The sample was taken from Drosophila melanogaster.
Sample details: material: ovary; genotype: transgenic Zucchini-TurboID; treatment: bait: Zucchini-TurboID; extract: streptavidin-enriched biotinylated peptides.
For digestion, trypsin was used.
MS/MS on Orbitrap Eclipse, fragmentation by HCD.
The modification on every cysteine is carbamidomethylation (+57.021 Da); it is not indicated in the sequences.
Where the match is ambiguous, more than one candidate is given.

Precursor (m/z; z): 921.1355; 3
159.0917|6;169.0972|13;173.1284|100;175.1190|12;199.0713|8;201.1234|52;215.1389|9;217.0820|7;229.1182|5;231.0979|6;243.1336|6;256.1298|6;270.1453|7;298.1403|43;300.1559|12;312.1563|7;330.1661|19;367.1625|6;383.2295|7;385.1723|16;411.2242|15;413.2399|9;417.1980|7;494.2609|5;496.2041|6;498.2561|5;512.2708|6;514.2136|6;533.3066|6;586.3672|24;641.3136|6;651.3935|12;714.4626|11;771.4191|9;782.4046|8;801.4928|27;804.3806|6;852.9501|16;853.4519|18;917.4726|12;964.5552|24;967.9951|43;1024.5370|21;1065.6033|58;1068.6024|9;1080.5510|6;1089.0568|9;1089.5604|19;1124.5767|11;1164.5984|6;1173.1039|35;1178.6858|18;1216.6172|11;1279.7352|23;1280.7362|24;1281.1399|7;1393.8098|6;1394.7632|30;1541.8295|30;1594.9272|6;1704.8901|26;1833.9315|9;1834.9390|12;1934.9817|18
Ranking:
1. SIESPAEITEYFDTITYSKGAALVR (near certain)
Modified residues: none
Formula: C124H193N29O42
Backbone bonds with an ion: 19 of 24
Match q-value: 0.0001
Order not shown by the fragments: S1-I2, G20-V24
Interpreted peaks:
169.10 PA internal
173.13 a2
175.12 y1
199.07 ES-H2O internal
201.12 b2
215.14 IT internal
217.08 ES internal
231.10 TE internal
243.13 IE internal
256.13 SPA internal
298.14 PAE internal
312.16 b3-H2O
330.17 b3
385.17 ESPA internal
411.22 PAEI internal
417.20 b4
512.27 PAEIT internal
533.31 y10^2
586.37 y6
641.31 PAEITE internal
714.46 y7
771.42 y14^2
801.49 y8
852.95 y15^2
853.45 y15^2 iso1
917.47 y16^2
964.56 y9
968.00 y17^2
1024.54 y18^2
1065.60 y10
1080.55 y19-NH3^2
1089.06 y19^2
1089.56 y19^2 iso1
1124.58 y20^2
1164.60 y21-NH3^2
1173.10 y21^2
1178.69 y11
1216.62 y22^2
1279.74 y12
1280.74 y12 iso1
1281.14 y23^2
1394.76 y13
1541.83 y14
1704.89 y15
1833.93 y16
1834.94 y16 iso1
1934.98 y17